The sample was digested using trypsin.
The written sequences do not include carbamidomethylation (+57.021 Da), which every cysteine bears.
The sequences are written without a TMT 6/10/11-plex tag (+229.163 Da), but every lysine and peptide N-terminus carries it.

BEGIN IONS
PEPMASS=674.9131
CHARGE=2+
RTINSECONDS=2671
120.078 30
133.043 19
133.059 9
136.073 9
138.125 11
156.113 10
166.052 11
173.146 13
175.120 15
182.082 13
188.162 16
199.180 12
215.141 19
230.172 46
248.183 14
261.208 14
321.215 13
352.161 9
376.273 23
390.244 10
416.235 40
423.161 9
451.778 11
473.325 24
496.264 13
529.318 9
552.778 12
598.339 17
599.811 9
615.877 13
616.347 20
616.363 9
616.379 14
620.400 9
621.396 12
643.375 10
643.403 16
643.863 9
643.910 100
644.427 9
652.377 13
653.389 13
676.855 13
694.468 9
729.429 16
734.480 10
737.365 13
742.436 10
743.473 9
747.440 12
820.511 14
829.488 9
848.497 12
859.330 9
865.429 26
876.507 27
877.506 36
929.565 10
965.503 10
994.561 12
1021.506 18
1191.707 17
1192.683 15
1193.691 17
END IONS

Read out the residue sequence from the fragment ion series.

A precursor at m/z 674.9131 with charge 2+ means a neutral mass of 1347.812 Da.

The y ions, taken from the C-terminus, build up from water plus a proton (19.018):
y1 376.273: +357.255 = K(+229.16)
y2 473.325: +97.052 = P
y3 620.400: +147.075 = F
y5 820.511: +200.111 = a gap that fits L/I + S, or T + V (order open)
From: last y ion; to: whole peptide (MH+); difference: 528.31 = a gap that fits L/I + W, after taking off the terminal +229.16 (order open)

b series, N-terminal residue first, counted from a proton (1.007):
b 416.235: +415.228 = a gap that fits W, or A + D, or E + G, after taking off the terminal +229.16 (order open)
b 529.318: +113.083 = L/I
b 616.347: +87.029 = S
b 729.429: +113.082 = L/I
b 876.507: +147.078 = F
Going from the last b ion to the whole peptide (MH+ minus water): 454.30 = a gap that fits K(+229.16) + P (order open)

That gives [415.228 Da]LSLFPK; these steps do not settle the rest. L stands for leucine or isoleucine, which have the same mass.

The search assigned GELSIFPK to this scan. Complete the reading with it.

- (tmt)-GE: calculated 415.227, observed 415.228
The peptide's calculated mass is 1347.817 Da.

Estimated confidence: near certain, 99%
Peak identities: 376.273 = y1, 473.325 = y2, 620.400 = y3, 820.511 = y5, 416.235 = b2, 529.318 = b3, 616.347 = b4, 729.429 = b5, 876.507 = b6, 598.339 = b4-H2O, 120.078 = Imm-F